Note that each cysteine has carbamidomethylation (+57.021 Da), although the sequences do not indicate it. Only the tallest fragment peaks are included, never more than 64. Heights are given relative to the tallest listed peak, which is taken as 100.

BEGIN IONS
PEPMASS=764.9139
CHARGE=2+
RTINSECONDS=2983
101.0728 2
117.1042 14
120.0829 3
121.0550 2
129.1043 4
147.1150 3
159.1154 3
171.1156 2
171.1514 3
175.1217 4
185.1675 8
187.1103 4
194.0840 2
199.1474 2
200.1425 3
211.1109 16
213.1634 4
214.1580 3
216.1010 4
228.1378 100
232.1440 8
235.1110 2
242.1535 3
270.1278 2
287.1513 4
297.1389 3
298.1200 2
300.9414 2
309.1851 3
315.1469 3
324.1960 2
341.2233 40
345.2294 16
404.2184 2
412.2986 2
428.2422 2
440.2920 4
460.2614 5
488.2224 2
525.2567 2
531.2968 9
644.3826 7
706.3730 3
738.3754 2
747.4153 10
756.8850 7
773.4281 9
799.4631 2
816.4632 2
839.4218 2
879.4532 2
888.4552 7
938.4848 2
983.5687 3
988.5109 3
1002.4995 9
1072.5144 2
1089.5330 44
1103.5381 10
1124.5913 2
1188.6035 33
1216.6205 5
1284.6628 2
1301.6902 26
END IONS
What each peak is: 101.0728 is Imm-Q, 159.1154 is int VS-CO, 171.1156 is int LG, 175.1217 is y1, 185.1675 is int IV-CO, 187.1103 is int VS, 200.1425 is a2, 211.1109 is b2-NH3, 213.1634 is int IV, 214.1580 is int QI-CO, 228.1378 is b2, 232.1440 is y2, 242.1535 is int QI, 324.1960 is b3-NH3, 341.2233 is b3, 345.2294 is y3, 412.2986 is a4, 440.2920 is b4, 460.2614 is y4, 531.2968 is y5, 644.3826 is y6, 706.3730 is y13-H2O²⁺, 773.4281 is y7, 888.4552 is y8, 1002.4995 is y9, 1072.5144 is y10-NH3, 1089.5330 is y10, 1188.6035 is y11, 1284.6628 is y12-NH3, 1301.6902 is y12
Proposed sequence: VQIVSNDEIADLGR
Conf.: firm
Lower-ranked matches: nothing close
Modified residues: none | Elemental formula: C64H109N19O24 | Theoretical neutral mass: 1527.7893 Da | Error: +15.7 ppm | Share of listed intensity explained: 76% | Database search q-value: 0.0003 | Neutral mass: 1527.813 Da | Residues the ladder does not order: V1-Q2

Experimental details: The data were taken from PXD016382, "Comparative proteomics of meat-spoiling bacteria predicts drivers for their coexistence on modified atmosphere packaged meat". Sample conditions: material: bacterial cells; medium: meat simulation medium; time: exponential growth phase. For digestion, trypsin was used. Instrument: Q Exactive HF-X (fragmentation by HCD).